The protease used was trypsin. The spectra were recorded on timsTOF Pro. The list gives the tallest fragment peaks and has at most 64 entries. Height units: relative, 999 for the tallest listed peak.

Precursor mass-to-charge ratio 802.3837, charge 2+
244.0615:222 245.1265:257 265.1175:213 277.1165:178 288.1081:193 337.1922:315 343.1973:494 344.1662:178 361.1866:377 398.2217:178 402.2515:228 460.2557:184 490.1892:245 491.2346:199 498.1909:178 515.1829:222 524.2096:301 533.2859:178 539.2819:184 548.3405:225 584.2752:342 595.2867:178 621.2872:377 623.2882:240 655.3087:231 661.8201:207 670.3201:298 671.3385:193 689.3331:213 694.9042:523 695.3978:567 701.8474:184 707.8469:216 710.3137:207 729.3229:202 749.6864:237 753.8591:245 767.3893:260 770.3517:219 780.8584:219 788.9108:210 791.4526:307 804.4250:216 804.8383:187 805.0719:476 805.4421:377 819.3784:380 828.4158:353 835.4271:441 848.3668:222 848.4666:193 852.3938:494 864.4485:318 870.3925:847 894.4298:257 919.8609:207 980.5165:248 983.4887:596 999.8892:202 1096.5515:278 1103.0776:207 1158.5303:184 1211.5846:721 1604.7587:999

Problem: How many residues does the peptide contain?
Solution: 14 residues long.

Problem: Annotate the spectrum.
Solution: {"584.2752": "y5", "655.3087": "y6 +A", "870.3925": "y8 +TN", "983.4887": "y9 +L", "1096.5515": "y10 +L", "1211.5846": "y11 +D", "670.3201": "y12 2+ +Q", "265.1175": "b2 +TY", "621.2872": "b5 +QDL", "835.4271": "b7 +LT", "852.3938": "y8-H2O", "661.8201": "y12-NH3 2+", "490.1892": "b4-H2O"}

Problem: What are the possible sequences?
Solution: TYQDLLTNAHDEAL [99%]

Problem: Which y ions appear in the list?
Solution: y5, y6, y8, y9, y10, y11 and y12.